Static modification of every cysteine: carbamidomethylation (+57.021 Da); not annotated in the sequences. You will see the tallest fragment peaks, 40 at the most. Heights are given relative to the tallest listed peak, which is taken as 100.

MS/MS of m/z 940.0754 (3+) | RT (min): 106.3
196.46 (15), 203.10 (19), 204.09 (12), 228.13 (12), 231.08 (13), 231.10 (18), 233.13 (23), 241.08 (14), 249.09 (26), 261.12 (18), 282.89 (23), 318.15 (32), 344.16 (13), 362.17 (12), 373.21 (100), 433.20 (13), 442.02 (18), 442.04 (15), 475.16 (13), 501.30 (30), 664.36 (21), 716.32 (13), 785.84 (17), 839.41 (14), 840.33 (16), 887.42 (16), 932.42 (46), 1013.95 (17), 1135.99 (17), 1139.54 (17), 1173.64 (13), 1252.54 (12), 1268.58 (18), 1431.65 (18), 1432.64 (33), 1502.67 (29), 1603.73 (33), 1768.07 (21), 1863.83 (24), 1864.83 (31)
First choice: GLM[Oxidation]TEEDYPYTAYEDTCVYKPEK (99%)
PTMs: oxidation on M3
Calculated mass: 2817.2037 Da
Precursor mass error: +0.2 ppm
Bonds covered: 12 of 22
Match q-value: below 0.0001
From protein: Pro-cathepsin H (CTSH, A0A671XI91)
Protein positions: 196-218
Interpreted peaks:
373.21 → y3
932.42 → y15^2+
1603.73 → y13
318.15 → b3
1864.83 → y15 isotope
501.30 → y4
1502.67 → y12
249.09 → internal-M[Oxidation]T
1863.83 → y15
233.13 → internal-YP-CO
664.36 → y5
203.10 → internal-TE-CO
231.10 → internal-TE
1268.58 → y10
261.12 → internal-YP
1431.65 → y11
1013.95 → y16^2+
1139.54 → y9
1135.99 → y18^2+
716.32 → y11^2+
475.16 → internal-TEED
231.08 → internal-M[Oxidation]T-H2O
433.20 → internal-PYTA
344.16 → internal-PYT-H2O
362.17 → internal-PYT

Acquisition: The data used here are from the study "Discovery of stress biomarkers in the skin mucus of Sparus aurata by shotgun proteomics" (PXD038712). The sample originates from Sparus aurata. The sample: material: skin mucus; treatment: hypoxia. Digestion of the proteins employed trypsin. Measured on Q Exactive.